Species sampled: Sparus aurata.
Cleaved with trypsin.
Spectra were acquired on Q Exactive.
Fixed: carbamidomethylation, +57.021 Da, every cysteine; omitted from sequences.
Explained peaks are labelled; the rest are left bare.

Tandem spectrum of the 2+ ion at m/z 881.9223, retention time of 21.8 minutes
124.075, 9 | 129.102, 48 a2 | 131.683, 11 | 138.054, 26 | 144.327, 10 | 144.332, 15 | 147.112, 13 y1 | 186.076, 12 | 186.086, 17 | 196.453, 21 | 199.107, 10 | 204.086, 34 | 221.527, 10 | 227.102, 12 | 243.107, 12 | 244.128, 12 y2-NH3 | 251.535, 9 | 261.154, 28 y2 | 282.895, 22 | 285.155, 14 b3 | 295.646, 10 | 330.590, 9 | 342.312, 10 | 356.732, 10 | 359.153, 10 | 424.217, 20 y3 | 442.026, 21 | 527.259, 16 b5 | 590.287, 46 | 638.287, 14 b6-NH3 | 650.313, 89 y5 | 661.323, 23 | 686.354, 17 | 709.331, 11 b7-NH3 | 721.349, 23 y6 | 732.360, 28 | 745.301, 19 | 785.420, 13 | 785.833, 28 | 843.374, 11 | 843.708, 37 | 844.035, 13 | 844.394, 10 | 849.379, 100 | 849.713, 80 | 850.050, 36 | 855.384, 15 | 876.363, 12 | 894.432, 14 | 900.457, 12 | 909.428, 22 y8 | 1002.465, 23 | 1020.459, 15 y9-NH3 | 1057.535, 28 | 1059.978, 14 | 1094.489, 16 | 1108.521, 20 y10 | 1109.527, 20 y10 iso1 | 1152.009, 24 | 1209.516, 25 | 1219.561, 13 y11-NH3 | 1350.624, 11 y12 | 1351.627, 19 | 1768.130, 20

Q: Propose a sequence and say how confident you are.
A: VGQQNQAQSTAPEYNK (confidence 99%)